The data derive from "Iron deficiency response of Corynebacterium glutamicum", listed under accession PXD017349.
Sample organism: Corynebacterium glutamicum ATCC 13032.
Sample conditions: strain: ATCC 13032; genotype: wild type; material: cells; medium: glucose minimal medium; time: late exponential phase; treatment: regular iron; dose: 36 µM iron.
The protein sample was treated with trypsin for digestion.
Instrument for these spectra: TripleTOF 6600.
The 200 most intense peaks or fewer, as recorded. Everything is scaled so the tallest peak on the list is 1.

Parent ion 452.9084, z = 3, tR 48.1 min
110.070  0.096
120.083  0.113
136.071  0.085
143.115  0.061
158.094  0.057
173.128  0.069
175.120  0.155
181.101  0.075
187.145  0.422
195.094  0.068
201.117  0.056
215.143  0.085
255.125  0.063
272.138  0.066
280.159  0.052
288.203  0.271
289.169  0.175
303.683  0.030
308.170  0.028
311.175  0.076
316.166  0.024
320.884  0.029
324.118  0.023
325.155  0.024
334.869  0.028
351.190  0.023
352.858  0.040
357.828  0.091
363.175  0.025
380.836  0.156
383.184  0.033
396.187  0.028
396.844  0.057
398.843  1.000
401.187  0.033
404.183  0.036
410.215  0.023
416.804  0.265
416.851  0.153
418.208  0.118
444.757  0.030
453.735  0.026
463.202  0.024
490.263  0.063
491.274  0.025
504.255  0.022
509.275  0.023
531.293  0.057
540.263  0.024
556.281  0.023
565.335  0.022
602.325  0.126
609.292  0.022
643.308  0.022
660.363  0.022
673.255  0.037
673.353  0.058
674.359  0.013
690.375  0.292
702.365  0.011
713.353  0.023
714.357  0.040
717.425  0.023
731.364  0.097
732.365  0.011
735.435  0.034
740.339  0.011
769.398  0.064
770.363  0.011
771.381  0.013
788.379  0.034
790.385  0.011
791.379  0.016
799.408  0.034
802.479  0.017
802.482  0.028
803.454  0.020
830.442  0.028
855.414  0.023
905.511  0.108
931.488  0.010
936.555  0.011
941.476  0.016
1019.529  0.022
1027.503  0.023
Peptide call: LTNPTVEALENR
ID confidence: 99%
Alternative assignments: none in contention
Formula: C57H97N17O21
Monoisotopic mass: 1355.7045 Da
Explained intensity: 21%
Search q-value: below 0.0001
Protein: O-acetyl-L-homoserine sulfhydrylase (metY, Q79VI4)
Protein positions: 66-77
Observed mass: 1355.703 Da
Order not fixed by the main ion series: L1-T2, N3-P4, V6-E7, E10-N11
Assignments: y1 175.12; y3 418.21; y4 531.29; y5 602.33; y7 830.44; y8 931.49; b2 215.14; y1-NH3 158.09; y2-NH3 272.14; y3-NH3 401.19; b3-H2O 311.18; b5-H2O 509.28; a2 187.15